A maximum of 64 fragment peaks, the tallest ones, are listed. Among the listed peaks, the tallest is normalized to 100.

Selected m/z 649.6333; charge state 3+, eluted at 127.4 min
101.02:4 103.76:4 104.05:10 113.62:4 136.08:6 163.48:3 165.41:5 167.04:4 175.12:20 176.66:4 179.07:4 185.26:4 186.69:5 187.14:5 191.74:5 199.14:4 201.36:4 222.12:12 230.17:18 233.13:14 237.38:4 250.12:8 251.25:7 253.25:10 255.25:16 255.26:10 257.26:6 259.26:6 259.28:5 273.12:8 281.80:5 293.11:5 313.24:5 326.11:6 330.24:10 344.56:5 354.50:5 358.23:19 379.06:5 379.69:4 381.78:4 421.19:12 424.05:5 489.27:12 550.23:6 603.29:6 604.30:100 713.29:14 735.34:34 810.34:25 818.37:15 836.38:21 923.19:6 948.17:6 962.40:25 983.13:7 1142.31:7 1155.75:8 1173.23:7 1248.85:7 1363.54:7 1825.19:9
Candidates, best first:
1. (+229.16)-QMDMTLSTPYEMDR - 99%
Mods: a TMT 6/10/11-plex tag on the N-terminus
Calculated monoisotopic mass: 1945.8787 Da
Matched intensity: 53%
Backbone bonds with an ion: 10 of 13
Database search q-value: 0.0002
Species: Mytilus galloprovincialis
Neutral mass: 1945.878 Da
Residues the ladder does not order: L6-T8, M12-D13
Peaks accounted for: imm. M (104.05), imm. Y (136.08), y1+ (175.12), cleaved tag (230.17), y2-NH3+ (273.12), internal-YE (293.11), a1+ (330.24), b1+ (358.23), y3+ (421.19), b2+ (489.27), y4+ (550.23), b3+ (604.30), y5+ (713.29), b4+ (735.34), y6+ (810.34), b5-H2O+ (818.37), b5+ (836.38)

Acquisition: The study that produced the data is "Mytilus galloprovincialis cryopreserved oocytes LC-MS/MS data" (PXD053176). Material from Mytilus galloprovincialis was analysed. Sample details: material: oocytes; multiplexed conditions: seawater control, DMSO 1.5 M, ethylene glycol 1.5 M, each cryoprotectant with flash freezing or monitored slow freezing; fraction: 3. The sample was digested using trypsin. The experiment used LTQ Orbitrap Elite as its mass spectrometer.